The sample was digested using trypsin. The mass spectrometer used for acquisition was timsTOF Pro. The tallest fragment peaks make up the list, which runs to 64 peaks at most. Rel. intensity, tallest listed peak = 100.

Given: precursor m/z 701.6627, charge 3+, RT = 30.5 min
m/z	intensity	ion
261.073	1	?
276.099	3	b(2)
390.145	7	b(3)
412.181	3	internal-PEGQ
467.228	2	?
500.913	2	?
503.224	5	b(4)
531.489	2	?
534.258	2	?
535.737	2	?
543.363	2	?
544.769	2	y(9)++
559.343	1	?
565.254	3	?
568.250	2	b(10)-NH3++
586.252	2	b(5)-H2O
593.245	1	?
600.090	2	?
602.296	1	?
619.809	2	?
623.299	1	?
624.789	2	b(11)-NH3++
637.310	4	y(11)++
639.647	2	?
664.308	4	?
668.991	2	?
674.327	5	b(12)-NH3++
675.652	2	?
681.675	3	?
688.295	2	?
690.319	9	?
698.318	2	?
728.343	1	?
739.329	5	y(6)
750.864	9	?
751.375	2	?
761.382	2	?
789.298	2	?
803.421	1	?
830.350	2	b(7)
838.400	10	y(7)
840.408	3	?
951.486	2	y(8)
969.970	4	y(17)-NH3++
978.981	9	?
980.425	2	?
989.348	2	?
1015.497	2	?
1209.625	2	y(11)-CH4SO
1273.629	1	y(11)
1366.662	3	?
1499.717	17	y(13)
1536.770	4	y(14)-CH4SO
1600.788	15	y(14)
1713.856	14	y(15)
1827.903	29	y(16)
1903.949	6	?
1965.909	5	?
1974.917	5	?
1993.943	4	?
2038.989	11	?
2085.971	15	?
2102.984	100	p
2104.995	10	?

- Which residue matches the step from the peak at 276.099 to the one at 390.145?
  gap=114.046; residue=asparagine (N); residue mass=114.043

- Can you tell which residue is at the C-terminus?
  That is arginine (R).

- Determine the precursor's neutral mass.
  2101.966 Da, where the mass equals 3 times (m/z − 1.00728).

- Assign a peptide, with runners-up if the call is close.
  M[Oxidation]QNLTPEGQHLVTTM[Oxidation]SQR, probability 99%

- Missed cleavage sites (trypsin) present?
  No missed sites.

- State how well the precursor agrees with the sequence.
  That is an error of -10.5 ppm, since the calculated m/z is 701.6701.